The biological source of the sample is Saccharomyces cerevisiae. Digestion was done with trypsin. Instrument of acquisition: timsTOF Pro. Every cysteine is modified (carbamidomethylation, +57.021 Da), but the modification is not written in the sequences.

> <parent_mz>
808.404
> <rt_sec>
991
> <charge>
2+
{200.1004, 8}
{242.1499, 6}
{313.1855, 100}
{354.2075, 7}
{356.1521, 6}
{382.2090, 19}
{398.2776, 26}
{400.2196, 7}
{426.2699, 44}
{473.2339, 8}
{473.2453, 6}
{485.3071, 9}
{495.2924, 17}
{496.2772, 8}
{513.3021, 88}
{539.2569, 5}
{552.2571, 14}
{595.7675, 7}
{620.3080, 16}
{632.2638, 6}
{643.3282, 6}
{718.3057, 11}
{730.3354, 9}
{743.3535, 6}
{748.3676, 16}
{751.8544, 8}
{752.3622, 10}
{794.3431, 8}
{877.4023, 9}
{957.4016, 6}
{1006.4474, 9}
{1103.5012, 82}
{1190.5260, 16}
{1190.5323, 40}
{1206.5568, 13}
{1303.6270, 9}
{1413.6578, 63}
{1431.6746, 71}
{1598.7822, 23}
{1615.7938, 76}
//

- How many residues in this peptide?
  Residue count: 13.

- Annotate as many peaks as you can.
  {"y(3)": 473.2339, "y(4)": 620.3080, "y(5)": 748.3676, "y(6)": 877.4023, "y(7)": 1006.4474, "y(8)": 1103.5012, "y(8)^2": 552.2571, "y(9)": 1190.5323, "y(9)^2": 595.7675, "y(10)": 1303.6270, "y(11)": 1431.6746, "y(12)^2": 751.8544, "b(3)": 313.1855, "b(4)": 426.2699, "b(5)": 513.3021, "y(11)-H2O": 1413.6578, "y(12)-NH3^2": 743.3535, "b(5)-H2O": 495.2924, "b(5)-NH3": 496.2772, "a(4)": 398.2776, "a(5)": 485.3071, "prec": 1615.7938, "internal AQ": 200.1004, "internal QL": 242.1499, "internal AQLS": 400.2196, "y(12)^2 iso1": 752.3622}

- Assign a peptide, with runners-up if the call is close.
  LAQLSPEEQFYYK
Probability correct: 0.99

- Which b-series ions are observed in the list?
  b3, b4 and b5.

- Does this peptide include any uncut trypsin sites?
  There are none.

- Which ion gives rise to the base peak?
  m/z 313.1855 is due to b(3), that is, the first 3 residues (LAQ), charge 1+.

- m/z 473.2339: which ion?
  Ion y(3) is the peak at m/z 473.2339: the last 3 residues (YYK), charge 1+.